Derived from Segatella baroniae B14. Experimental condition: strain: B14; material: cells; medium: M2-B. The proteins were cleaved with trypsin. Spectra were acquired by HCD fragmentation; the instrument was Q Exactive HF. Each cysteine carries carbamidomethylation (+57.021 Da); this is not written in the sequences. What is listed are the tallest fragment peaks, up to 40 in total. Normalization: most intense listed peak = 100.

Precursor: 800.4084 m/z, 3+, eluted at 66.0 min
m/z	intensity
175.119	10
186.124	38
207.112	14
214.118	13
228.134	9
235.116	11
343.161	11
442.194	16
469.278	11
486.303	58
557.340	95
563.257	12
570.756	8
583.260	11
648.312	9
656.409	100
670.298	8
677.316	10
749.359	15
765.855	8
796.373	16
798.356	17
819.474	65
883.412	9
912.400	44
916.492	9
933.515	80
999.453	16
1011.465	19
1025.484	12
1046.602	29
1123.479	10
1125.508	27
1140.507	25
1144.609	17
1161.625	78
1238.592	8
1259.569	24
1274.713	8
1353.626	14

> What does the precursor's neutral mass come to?
The m/z less the proton mass (1.00728), all multiplied by 3, is 2398.203 Da.

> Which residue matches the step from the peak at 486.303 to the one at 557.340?
The gap is 71.037, which matches alanine (A), residue mass 71.037.

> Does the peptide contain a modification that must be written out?
No, none to report.

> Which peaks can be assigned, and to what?
175.119 y1, 186.124 a2, 214.118 b2, 228.134 int NI, 343.161 int NID, 469.278 y4-17, 486.303 y4, 557.340 y5, 563.257 b11^2, 583.260 int PHSGGF, 656.409 y6, 677.316 b13^2, 796.373 b8, 819.474 y7, 883.412 b9, 916.492 y8-17, 933.515 y8, 1011.465 b10, 1046.602 y9, 1125.508 b11, 1144.609 y10-17, 1161.625 y10, 1238.592 b12, 1274.713 y11, 1353.626 b13

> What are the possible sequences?
NVPHSGGFSQNIDLNYVAPITR (0.99)

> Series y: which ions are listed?
y1, y4, y5, y6, y7, y8, y9, y10 and y11.

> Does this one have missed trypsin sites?
Count: 0.